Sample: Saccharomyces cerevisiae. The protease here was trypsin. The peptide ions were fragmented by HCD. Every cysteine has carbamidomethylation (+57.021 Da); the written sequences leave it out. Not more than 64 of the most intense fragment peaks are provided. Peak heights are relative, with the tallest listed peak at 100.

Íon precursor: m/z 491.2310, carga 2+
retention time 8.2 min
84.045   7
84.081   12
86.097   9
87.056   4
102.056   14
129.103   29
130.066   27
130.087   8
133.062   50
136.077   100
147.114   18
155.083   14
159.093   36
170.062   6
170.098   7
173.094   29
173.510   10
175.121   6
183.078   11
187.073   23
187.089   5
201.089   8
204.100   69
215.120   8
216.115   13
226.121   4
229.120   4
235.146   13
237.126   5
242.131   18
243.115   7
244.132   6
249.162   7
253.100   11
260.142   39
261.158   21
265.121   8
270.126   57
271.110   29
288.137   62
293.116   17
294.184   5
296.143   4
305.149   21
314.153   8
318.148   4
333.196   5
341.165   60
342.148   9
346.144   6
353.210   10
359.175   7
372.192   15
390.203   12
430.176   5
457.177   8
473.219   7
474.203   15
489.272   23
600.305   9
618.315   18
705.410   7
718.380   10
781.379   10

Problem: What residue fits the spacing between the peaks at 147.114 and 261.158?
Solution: Between the peaks lies a gap of 114.044, matching asparagine (N), for which the residue mass is 114.043.

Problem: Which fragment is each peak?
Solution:
y(1) 147.11
y(2) 261.16
y(3) 390.20
y(4) 489.27
y(5) 618.32
y(6) 781.38
b(2) 201.09
y(1)-H2O 129.10
y(1)-NH3 130.09
y(2)-NH3 244.13
y(3)-H2O 372.19
y(5)-H2O 600.31
b(2)-H2O 183.08
b(3)-H2O 346.14
a(1) 102.06
a(2) 173.09
imm E-H2O 84.05
imm K-NH3 84.08
imm N 87.06
imm Y 136.08

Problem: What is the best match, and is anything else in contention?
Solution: EAYEVENK [strong]

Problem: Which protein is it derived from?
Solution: Sulfite reductase [NADPH] flavoprotein component (MET10, P39692), residues 634 to 641.

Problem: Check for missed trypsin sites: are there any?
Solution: Zero.